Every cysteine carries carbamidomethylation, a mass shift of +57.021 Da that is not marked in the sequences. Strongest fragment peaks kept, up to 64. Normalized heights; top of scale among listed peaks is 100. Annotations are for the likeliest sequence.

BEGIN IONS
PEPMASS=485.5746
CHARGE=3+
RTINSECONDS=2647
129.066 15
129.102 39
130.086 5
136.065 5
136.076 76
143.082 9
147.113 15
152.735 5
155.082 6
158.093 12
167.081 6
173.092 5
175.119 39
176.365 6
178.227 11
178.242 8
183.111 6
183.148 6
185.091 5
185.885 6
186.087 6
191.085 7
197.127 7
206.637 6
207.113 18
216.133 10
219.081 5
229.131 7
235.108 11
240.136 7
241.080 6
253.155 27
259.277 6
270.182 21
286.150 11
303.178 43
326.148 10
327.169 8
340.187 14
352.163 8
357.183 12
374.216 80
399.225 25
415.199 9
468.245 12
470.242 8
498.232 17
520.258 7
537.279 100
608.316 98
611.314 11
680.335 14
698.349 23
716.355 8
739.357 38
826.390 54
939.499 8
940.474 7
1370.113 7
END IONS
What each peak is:
  175.119 y1 +R
  303.178 y3 +GA
  374.216 y4 +A
  537.279 y5 +Y
  608.316 y6 +A
  739.357 y7 +M
  826.390 y8 +S
  470.242 y9 2+ +L
  129.066 b2 +AG
  415.199 b6
  716.355 b9 +TLS
  158.093 y1-NH3
  229.131 y2-NH3
  286.150 y3-NH3
  520.258 y5-NH3
  326.148 b5-H2O
  498.232 b7-H2O
  611.314 b8-H2O
  698.349 b9-H2O
  155.082 int. AT-H2O
  173.092 int. AT
  186.087 int. GAG
  191.085 int. SM-CO
  207.113 int. AY-CO
  219.081 int. SM
  235.108 int. AY
  136.076 immonium Y
First choice: AGAGSATLSMAYAGAR (prob. 0.99)
Theoretical neutral mass: 1453.6984 Da
Intensity explained: 68%
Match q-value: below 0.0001
Protein: Malate dehydrogenase, mitochondrial (Mdh2, P08249)
Organism: Mus musculus

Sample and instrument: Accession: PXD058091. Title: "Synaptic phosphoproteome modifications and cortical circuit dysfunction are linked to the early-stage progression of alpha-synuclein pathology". Taxonomy: Mus musculus. Sample conditions: strain: C57; material: sensorimotor cortex homogenate; treatment: monomeric alpha-synuclein (control); time: 3 months post-injection; extract: phosphopeptide enrichment (PolyMAC). The protein sample was treated with trypsin for digestion. The spectra come from Orbitrap Fusion Lumos, and fragmentation was by HCD.